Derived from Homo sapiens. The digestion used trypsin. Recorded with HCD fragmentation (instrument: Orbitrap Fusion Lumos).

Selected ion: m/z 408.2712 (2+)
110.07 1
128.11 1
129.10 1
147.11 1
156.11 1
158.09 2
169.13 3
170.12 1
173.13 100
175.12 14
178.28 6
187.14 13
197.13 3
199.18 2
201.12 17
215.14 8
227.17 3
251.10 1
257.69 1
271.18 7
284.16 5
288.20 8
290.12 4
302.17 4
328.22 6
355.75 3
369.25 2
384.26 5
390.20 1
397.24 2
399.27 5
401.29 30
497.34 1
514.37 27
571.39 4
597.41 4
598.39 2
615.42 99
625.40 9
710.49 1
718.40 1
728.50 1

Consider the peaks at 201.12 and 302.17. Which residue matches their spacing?
Subtraction gives 101.05, which matches the residue mass of threonine (T) (101.05).

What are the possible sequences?
SLTLLIR
Match probability: 99%

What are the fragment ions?
175.12: y1
288.20: y2
401.29: y3
514.37: y4
257.69: y4^2
615.42: y5
728.50: y6
201.12: b2
302.17: b3
158.09: y1-17
271.18: y2-17
384.26: y3-17
497.34: y4-17
597.41: y5-18
598.39: y5-17
710.49: y6-18
355.75: y6-18^2
284.16: b3-18
397.24: b4-18
173.13: a2
399.27: p-18^2
187.14: internal LT-28
197.13: internal LT-18
199.18: internal LL-28
215.14: internal LT
227.17: internal LL
328.22: internal LTL

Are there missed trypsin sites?
No, none.